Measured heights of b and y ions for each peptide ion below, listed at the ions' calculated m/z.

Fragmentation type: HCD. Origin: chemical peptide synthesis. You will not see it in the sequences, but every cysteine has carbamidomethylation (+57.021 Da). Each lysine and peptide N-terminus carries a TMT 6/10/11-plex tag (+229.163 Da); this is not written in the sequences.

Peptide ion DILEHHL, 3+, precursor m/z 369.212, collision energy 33
132.102	4	y1
203.614	2	y3²⁺
269.161	58	y2
324.677	1	y5²⁺
345.197	100	b1
406.220	9	y3
419.237	1	b5²⁺
458.281	54	b2
535.262	6	y4
571.365	6	b3
648.346	1	y5
700.408	5	b4
837.467	2	b5

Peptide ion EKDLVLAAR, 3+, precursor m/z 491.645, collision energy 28
175.119	40	y1
416.252	100	b3²⁺
522.329	40	b5²⁺
578.871	40	b6²⁺
614.389	40	b7²⁺
642.430	20	y6
649.908	20	b8²⁺

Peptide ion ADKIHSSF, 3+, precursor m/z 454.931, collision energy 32
166.086	9	y1
253.118	6	y2
387.250	22	b3²⁺
416.234	5	b2
443.792	100	b4²⁺
477.209	2	y4
512.321	35	b5²⁺
555.837	6	b6²⁺
599.353	2	b7²⁺
886.576	1	b4

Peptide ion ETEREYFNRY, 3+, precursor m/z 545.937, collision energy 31
182.081	23	y1
300.150	4	y4²⁺
338.182	7	y2
359.213	45	b1
373.206	56	b4²⁺
381.682	4	y5²⁺
437.727	38	b5²⁺
452.225	38	y3
460.260	46	b2
519.259	57	b6²⁺
524.254	72	y7²⁺
588.775	8	y8²⁺
589.303	85	b3
592.793	62	b7²⁺
599.294	100	y4
639.299	48	y9²⁺
649.814	91	b8²⁺
762.357	76	y5
891.400	54	y6

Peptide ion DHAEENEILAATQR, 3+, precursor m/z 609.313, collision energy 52
175.119	37	y1
241.632	99	b2²⁺
277.150	31	b3²⁺
303.178	7	y2
341.672	34	b4²⁺
345.197	100	b1
404.225	6	y3
406.193	12	b5²⁺
463.214	3	b6²⁺
475.262	8	y4
482.256	91	b2
546.299	15	y5
553.293	23	b3
659.383	11	y6
682.336	10	b4
772.468	2	y7
811.378	4	b5
925.421	2	b6

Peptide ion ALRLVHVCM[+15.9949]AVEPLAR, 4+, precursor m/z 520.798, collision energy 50
175.119	35	y1
228.650	2	y4²⁺
246.156	11	y2
285.700	17	b3²⁺
301.207	5	b1
307.206	6	b6³⁺
342.242	4	b4²⁺
359.240	9	y3
391.776	20	b5²⁺
414.291	5	b2
456.293	41	y4
460.306	100	b6²⁺
509.840	22	b7²⁺
570.393	4	b3
585.336	8	y5
589.855	10	b8²⁺
663.373	1	b9²⁺
683.477	2	b4
684.404	4	y6
755.441	3	y7
782.545	8	b5
919.604	7	b6

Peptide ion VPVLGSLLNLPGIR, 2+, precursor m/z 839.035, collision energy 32
175.119	3	y1
329.239	84	b1
442.277	5	y4
525.360	5	b3
638.444	5	b4
674.919	8	y13²⁺
782.497	5	b6
895.581	3	b7
1039.626	11	y10
1122.708	3	b9
1152.710	8	y11
1235.792	5	b10
1348.831	100	y13

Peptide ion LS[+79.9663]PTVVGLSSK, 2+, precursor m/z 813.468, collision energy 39
343.254	84	b1
376.276	70	y1
463.308	48	y2
510.253	11	b2
550.340	68	y3
663.424	26	y4
720.445	100	y5
819.514	56	y6
1019.630	8	y8
1116.683	55	y9